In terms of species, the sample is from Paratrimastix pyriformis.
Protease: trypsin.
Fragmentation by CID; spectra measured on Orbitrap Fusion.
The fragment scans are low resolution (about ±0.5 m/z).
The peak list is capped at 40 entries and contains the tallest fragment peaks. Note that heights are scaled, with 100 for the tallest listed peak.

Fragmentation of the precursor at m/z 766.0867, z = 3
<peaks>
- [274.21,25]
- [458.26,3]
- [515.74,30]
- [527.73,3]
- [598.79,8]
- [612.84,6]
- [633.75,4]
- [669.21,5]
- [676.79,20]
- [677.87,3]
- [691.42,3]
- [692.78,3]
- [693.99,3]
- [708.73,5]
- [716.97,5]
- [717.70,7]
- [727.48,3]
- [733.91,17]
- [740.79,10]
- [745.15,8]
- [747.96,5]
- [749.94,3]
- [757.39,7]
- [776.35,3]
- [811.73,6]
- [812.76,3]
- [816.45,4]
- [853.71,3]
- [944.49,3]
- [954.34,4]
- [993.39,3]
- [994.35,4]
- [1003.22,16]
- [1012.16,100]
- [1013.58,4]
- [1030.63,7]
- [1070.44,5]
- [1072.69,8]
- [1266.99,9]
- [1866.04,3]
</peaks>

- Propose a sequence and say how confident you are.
  (tmt)-K(tmt)EAQDGHQQAATLADVR (prob. 0.99)

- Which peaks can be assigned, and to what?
  274.21 y2+
745.15 y7+
816.45 y8+
944.49 y9+
1072.69 y10+
1266.99 y12+
633.75 y12++
691.42 y13++
458.26 b4++
1030.63 b5+
515.74 b5++
612.84 b7++
676.79 b8++
740.79 b9++
776.35 b10++
1012.16 b15++
727.48 y7-H2O+
1013.58 b5-NH3+
853.71 b12-H2O++
1003.22 b15-H2O++

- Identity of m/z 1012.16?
  You are looking at b15++ at m/z 1012.16, which corresponds to the first 15 residues (KEAQDGHQQAATLAD), charge 2+.

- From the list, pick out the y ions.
  y2, y7, y8, y9, y10, y12 and y13.

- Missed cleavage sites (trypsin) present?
  The chain stayed uncut after K1, which makes 1.